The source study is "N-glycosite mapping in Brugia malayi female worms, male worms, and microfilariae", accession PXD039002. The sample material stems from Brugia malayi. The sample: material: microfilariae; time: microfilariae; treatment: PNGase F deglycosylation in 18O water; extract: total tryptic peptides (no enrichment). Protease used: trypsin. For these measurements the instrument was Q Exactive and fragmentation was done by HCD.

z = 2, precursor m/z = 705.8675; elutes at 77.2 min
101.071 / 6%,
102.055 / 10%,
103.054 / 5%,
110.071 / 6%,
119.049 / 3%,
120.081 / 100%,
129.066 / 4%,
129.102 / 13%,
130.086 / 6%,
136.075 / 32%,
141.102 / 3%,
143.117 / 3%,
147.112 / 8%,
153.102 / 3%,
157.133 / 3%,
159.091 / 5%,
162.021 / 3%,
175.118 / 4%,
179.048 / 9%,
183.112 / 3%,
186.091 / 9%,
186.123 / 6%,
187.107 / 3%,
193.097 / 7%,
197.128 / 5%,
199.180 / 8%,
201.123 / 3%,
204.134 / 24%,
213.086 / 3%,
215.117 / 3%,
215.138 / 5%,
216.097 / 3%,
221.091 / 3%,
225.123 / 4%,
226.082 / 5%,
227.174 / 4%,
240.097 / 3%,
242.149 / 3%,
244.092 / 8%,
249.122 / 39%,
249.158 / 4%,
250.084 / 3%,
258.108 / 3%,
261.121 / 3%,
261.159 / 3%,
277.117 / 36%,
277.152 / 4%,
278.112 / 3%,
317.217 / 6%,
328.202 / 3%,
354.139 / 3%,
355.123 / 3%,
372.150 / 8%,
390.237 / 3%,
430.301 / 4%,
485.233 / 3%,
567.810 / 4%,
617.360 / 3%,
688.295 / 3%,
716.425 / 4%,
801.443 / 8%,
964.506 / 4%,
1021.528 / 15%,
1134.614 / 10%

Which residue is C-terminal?
It is lysine (K).

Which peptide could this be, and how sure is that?
FELGYNEQLIGK
Conf.: 99%

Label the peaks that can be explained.
101.071  immonium Q
102.055  immonium E
120.081  immonium F
129.102  y1-H2O
130.086  y1-NH3
136.075  immonium Y
147.112  y1
186.123  y2-H2O
187.107  y2-NH3
193.097  int. GY-CO
199.180  int. LI-CO
204.134  y2
216.097  int. NE-CO
221.091  int. GY
226.082  int. NE-H2O
227.174  int. LI
240.097  int. EQ-H2O
242.149  int. QL
244.092  int. NE
249.122  a2
258.108  int. EQ
277.117  b2
278.112  int. YN
317.217  y3
354.139  int. NEQ-H2O
372.150  int. NEQ
430.301  y4
485.233  int. NEQL
567.810  y10²⁺
801.443  y7
964.506  y8
1021.528  y9
1134.614  y10

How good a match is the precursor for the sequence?
The m/z should be 705.8668 in theory, so the error is +1.0 ppm.

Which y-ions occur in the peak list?
y1, y2, y3, y4, y7, y8, y9 and y10.